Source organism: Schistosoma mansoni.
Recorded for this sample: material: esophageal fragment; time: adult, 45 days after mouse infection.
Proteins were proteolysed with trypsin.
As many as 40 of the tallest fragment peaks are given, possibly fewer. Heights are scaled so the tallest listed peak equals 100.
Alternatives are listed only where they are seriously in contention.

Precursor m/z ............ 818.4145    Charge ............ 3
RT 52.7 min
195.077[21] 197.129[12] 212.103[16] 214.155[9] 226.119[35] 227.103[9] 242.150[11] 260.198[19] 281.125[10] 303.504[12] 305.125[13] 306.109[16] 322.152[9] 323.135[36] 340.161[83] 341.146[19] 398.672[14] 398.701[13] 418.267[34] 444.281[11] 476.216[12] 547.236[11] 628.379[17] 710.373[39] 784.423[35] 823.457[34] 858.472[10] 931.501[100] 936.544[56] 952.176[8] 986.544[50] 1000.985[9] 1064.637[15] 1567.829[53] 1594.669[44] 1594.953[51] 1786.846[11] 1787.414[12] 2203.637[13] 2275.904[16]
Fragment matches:
  195.077 b(2)-17
  212.103 b(2)
  214.155 int QI-28
  226.119 int PQ
  227.103 int PE
  242.150 int QI
  260.198 y(2)
  322.152 b(3)-18
  323.135 b(3)-17
  340.161 b(3)
  341.146 int PEN
  418.267 y(4)
  710.373 y(6)
  784.423 y(13)(2+)
  823.457 y(7)
  936.544 y(8)
  1000.985 y(18)(2+)
  1064.637 y(9)
  1567.829 y(13)
Assignment: NPQIGSSSDPENYKLIYESAIK - probable, 90%
PTMs: none
Calculated mass: 2452.2122 Da
Mass error: +3.9 ppm
Backbone bonds with an ion: 10 of 21
Protein match: Putative l-lactate dehydrogenase (G4VRF8)
Organism: Schistosoma mansoni
Measured neutral mass: 2452.222 Da